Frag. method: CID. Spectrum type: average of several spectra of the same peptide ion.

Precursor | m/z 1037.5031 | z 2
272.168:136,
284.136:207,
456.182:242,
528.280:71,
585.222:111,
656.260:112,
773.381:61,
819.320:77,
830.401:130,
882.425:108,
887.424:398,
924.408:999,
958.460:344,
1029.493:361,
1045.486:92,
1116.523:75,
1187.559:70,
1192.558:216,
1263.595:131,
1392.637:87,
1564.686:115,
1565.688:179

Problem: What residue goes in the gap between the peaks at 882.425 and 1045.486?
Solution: Observed difference: 163.061. Matching residue: tyrosine (Y). Residue mass: 163.063.

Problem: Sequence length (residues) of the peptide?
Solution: 21 residues long.

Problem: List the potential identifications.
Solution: {"ILPWGDEAYAAGGSSAANAPR": "very strong"}

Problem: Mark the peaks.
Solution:
ion	m/z
y19++	924.408
y10	887.424
y12	1029.493
y11	958.460
int(PWGD)	456.182
y13	1192.558
int(PW)	284.136
y17 isotope	1565.688
y2	272.168
y14	1263.595
y9	830.401
y17	1564.686
int(PWGDEA)	656.260
int(PWGDE)	585.222
b8	882.425
b9	1045.486
y15	1392.637
b10	1116.523
y5	528.280
b11	1187.559
y8	773.381

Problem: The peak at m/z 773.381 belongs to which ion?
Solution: The peak at m/z 773.381 is the ion y8, which here means the last 8 residues (SSAANAPR), charge 1+.

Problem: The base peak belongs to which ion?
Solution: The peak at m/z 924.408 is y19++: the last 19 residues (PWGDEAYAAGGSSAANAPR), charge 2+.

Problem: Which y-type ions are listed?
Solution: y2, y5, y8, y9, y10, y11, y12, y13, y14, y15, y17 and y19.